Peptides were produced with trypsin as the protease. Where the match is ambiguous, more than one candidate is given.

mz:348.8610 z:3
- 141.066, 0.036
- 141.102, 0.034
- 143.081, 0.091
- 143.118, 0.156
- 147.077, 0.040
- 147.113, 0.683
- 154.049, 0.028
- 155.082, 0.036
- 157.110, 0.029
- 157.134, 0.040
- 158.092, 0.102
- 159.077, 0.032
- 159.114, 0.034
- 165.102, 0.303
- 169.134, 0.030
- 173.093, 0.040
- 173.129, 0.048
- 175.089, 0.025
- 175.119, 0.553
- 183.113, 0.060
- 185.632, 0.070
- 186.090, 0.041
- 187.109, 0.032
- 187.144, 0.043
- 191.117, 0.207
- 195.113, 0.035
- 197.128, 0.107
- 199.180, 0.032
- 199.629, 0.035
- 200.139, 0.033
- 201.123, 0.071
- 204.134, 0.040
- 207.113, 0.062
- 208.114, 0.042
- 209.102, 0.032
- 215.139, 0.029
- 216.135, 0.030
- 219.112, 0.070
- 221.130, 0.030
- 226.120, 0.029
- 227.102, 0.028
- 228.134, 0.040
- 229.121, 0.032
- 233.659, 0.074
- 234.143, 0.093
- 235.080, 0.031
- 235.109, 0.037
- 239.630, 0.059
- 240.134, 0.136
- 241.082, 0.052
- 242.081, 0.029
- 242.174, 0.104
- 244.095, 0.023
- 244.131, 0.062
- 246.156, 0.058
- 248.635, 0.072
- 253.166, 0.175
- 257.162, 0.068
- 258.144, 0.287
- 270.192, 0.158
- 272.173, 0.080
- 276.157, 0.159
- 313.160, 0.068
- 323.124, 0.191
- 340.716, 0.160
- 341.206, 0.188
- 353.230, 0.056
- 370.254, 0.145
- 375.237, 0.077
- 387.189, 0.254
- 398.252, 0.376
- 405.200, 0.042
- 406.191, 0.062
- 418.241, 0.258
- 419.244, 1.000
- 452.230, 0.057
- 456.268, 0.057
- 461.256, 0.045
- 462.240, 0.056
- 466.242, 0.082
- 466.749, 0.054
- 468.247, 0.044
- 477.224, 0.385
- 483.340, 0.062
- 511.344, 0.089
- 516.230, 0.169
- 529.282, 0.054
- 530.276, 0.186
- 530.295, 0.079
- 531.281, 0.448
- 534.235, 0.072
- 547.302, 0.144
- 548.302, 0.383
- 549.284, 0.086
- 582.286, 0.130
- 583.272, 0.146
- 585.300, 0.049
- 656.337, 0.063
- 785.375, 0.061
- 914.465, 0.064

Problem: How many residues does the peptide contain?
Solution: 8 residues long.

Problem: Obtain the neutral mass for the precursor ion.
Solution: 1043.561 Da, calculated as (m/z − 1.00728) × 3.

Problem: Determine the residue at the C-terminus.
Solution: The residue is lysine (K).

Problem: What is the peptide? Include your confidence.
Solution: IRQLEEEK
ID confidence: very high

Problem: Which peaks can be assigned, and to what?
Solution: y1+ 147.113 | y2+ 276.157 | y3+ 405.200 | y4+ 534.235 | y7++ 466.242 | b2+ 270.192 | b3+ 398.252 | b3++ 199.629 | b4+ 511.344 | y2-H2O+ 258.144 | y3-H2O+ 387.189 | y4-H2O+ 516.230 | y7-NH3+ 914.465 | b2-NH3+ 253.166 | b3-NH3++ 191.117 | a3+ 370.254 | a4+ 483.340

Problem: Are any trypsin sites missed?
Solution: Cleavage did not occur after R2; the total is 1.

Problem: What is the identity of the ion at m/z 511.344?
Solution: The peak at m/z 511.344 is b4+: the first 4 residues (IRQL), charge 1+.